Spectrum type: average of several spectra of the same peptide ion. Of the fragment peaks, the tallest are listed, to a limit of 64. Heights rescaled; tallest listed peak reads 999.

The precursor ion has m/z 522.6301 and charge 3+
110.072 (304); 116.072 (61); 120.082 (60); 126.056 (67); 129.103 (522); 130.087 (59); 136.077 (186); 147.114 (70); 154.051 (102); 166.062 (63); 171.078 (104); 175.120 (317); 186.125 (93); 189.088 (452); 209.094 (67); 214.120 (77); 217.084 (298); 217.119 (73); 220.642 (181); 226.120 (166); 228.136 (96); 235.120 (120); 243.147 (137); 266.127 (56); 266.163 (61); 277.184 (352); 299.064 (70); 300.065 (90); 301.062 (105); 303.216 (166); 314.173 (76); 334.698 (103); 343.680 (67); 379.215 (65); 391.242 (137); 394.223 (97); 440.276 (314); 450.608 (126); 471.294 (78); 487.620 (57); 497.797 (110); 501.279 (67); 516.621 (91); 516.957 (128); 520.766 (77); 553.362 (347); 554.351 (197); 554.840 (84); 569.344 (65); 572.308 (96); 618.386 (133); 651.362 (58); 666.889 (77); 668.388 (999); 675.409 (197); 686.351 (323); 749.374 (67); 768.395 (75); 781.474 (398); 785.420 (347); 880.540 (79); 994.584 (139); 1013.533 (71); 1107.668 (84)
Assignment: SENKLNVIDLHKR
ID confidence: secure, 99%
Molecular formula: C67H116N22O21
Calculated mass: 1564.8685 Da
Share of listed intensity explained: 69%
Protein's organism: Escherichia coli
Ion assignments: y5 = 668.388 | a2 = 189.088 | y6 = 781.474 | y4^2+ = 277.184 | y4 = 553.362 | b7 = 785.420 | b6 = 686.351 | y1 = 175.120 | y3 = 440.276 | immonium H = 110.072 | b2 = 217.084 | y11^2+ = 675.409 | y3^2+ = 220.642 | y2 = 303.216 | y8 = 994.584 | internal NK = 243.147 | y6^2+ = 391.242 | y10^2+ = 618.386 | prec-NH3^3+ = 516.957 | y11^3+ = 450.608 | y8^2+ = 497.797 | y5^2+ = 334.698 | internal LN = 228.136 | b5 = 572.308 | internal NV-CO = 186.125 | y9 = 1107.668 | y7 = 880.540 | internal NV = 214.120 | b7-NH3 = 768.395 | b9 = 1013.533 | b6^2+ = 343.680 | internal HK = 266.163 | y5-NH3 = 651.362

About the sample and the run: The sample derives from Escherichia coli. Peptides were fragmented with HCD.